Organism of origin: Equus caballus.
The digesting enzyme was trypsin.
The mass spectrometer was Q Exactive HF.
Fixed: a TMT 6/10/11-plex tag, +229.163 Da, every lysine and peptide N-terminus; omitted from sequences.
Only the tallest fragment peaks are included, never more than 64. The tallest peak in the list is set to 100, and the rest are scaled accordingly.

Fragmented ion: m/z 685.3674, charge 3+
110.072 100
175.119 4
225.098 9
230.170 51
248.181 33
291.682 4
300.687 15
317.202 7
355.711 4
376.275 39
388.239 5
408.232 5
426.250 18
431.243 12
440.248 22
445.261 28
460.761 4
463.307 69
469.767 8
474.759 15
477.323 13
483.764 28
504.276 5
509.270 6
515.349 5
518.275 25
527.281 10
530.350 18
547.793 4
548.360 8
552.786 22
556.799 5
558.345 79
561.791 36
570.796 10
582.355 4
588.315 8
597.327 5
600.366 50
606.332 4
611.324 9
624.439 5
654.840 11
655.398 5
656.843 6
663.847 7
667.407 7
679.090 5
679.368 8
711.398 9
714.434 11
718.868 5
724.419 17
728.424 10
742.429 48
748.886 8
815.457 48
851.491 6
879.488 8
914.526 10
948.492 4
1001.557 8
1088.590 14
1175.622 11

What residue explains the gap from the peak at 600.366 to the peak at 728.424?
The residue mass of glutamine (Q) is 128.059, which matches the gap of 128.058.

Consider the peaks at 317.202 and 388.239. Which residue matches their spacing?
Delta = 71.037; match: alanine (A) (residue mass 71.037).

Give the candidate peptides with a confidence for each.
#1 SAGLPSHSSSVSQHSK | very strong, 99%

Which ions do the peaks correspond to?
376.275: y1 | 463.307: y2 | 600.366: y3 | 300.687: y3^2 | 728.424: y4 | 815.457: y5 | 408.232: y5^2 | 914.526: y6 | 1001.557: y7 | 1088.590: y8 | 1175.622: y9 | 588.315: y9^2 | 656.843: y10^2 | 748.886: y12^2 | 317.202: b1 | 388.239: b2 | 445.261: b3 | 558.345: b4 | 655.398: b5 | 742.429: b6 | 879.488: b7 | 440.248: b7^2 | 483.764: b8^2 | 527.281: b9^2 | 570.796: b10^2 | 663.847: b12^2 | 582.355: y3-18 | 291.682: y3-18^2 | 711.398: y4-17 | 355.711: y4-18^2 | 724.419: b6-18 | 431.243: b7-18^2 | 474.759: b8-18^2 | 518.275: b9-18^2 | 561.791: b10-18^2 | 611.324: b11-18^2 | 654.840: b12-18^2 | 718.868: b13-18^2 | 530.350: a4 | 714.434: a6 | 851.491: a7 | 679.368: precursor-18^3 | 225.098: int(SH) | 110.072: imm H | 230.170: whole tag